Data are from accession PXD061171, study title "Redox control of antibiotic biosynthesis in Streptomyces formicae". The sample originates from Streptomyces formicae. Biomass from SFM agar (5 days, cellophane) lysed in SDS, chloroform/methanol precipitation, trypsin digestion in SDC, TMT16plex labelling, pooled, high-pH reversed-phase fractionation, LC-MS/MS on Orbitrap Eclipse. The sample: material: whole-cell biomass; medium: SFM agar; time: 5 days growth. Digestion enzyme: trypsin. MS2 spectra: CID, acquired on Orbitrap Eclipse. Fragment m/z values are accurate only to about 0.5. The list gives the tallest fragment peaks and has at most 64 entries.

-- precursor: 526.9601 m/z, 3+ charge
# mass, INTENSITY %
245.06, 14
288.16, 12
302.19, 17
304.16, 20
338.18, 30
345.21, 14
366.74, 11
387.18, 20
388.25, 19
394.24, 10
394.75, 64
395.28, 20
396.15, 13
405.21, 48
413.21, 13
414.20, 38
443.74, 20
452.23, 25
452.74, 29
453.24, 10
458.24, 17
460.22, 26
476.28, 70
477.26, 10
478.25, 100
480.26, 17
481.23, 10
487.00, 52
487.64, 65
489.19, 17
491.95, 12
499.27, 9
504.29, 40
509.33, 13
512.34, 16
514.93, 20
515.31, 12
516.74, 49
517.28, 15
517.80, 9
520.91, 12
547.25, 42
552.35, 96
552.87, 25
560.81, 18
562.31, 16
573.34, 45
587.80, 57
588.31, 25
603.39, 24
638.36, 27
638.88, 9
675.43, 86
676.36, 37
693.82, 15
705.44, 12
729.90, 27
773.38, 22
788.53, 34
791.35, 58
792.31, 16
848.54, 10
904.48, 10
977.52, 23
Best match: [TMTpro]-VSALIDEAATER, probability 99%
PTMs: a TMTpro tag on the N-terminus
Elemental formula: C61[13C]7H116N16[15N]2O24
Calculated monoisotopic mass: 1577.8585 Da
Explained intensity: 40%
Bond coverage: 8 of 11
From protein: Aldehyde dehydrogenase (KY5_0939c, A0A291Q385)
Protein positions: 325-336
Species: Streptomyces formicae
Residues the ladder does not order: V1-A3, E11-R12
Peak assignments: 304.16 = y2, 387.18 = y3-H2O or y7-H2O++, 405.21 = y3, 452.23 = b6++, 458.24 = y4-H2O, 476.28 = y4, 477.26 = y4 isotope, 509.33 = y9++, 516.74 = b7++, 547.25 = y5, 552.35 = b8++, 562.31 = b3, 587.80 = b9++, 638.36 = b10++, 675.43 = b4, 788.53 = b5, 791.35 = y7, 792.31 = y7 isotope, 904.48 = y8